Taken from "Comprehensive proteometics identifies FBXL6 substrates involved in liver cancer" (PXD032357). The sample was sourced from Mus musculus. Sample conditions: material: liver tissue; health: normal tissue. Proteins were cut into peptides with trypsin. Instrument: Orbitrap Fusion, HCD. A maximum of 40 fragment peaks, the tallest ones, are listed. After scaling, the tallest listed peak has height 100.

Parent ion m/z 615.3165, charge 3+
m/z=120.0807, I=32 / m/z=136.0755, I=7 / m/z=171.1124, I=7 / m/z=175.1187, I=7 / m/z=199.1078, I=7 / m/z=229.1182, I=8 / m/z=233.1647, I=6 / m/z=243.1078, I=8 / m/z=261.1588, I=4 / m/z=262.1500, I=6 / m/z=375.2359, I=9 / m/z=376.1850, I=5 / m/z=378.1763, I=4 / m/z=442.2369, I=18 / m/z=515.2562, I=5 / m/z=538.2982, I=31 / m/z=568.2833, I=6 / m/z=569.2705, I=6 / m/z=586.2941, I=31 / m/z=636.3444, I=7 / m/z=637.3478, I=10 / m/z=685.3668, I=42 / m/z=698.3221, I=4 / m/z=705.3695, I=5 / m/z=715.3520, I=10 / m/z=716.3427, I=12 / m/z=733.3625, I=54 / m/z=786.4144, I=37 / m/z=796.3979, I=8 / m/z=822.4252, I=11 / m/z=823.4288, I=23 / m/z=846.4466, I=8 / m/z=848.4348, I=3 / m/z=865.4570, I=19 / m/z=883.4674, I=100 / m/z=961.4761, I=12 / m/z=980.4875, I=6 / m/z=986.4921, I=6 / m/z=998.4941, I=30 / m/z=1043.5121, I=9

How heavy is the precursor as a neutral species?
Neutral mass: 1842.928 Da; formula: (m/z − 1.00728) × 3.

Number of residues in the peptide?
The peptide is 15 residues long.

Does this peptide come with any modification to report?
Yes, the peptide is modified: a diglycine remnant of ubiquitin on K1.

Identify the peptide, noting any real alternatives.
K[+114.0429]TNGAFIDPTFYLSR
ID confidence: 99%
Alternatives: none

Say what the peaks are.
F immonium (120.0807) | Y immonium (136.0755) | int PT-CO (171.1124) | y1 (175.1187) | int PT (199.1078) | int ID (229.1182) | int FI-CO (233.1647) | int NGA (243.1078) | int FI (261.1588) | y2 (262.1500) | y3 (375.2359) | int FID (376.1850) | y7^2 (442.2369) | b4 (515.2562) | y4 (538.2982) | b5-H2O (568.2833) | b5-NH3 (569.2705) | b5 (586.2941) | y5 (685.3668) | a6 (705.3695) | b6-H2O (715.3520) | b6-NH3 (716.3427) | b6 (733.3625) | y6 (786.4144) | b7 (846.4466) | y7-H2O (865.4570) | y7 (883.4674) | b8 (961.4761) | y8-H2O (980.4875) | y8 (998.4941)

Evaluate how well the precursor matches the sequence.
The calculated m/z comes out at 615.3161, for an error of +0.7 ppm.

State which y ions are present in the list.
y1, y2, y3, y4, y5, y6, y7 and y8.

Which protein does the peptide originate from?
Cytochrome P450 2A4 (Cyp2a4, P15392), residues 162 to 176; the same sequence is also encoded elsewhere (other genes: 1).